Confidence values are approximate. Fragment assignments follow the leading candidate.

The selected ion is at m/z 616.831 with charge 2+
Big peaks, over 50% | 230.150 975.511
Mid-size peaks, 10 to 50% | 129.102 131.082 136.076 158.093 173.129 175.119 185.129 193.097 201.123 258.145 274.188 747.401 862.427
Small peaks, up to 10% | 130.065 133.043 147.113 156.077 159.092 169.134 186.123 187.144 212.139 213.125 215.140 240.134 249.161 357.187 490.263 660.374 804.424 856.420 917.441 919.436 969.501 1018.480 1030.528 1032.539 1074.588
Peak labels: y1 +R 175.119; y2 +V 274.188; y4 +SE 490.263; y6 +GI 660.374; y7 +S 747.401; y8 +D 862.427; y9 +L 975.511; y10 +V 1074.588; b2 +[Carbamidomethyl]-TV 258.145; y1-NH3 158.093; b2-H2O 240.134; a1 131.082; a2 230.150; internal-IS-CO 173.129; internal-IS 201.123
Peptide: [Carbamidomethyl]-TVLDSGISEVR 75%

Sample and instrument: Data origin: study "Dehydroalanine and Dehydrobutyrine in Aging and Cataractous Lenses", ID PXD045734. Organism: Homo sapiens. Sample details: material: lens fiber cells; extract: urea-insoluble fraction; lens region: inner nucleus. Protease for the digest: trypsin. Instrument used: Q Exactive. Fragmentation used: HCD.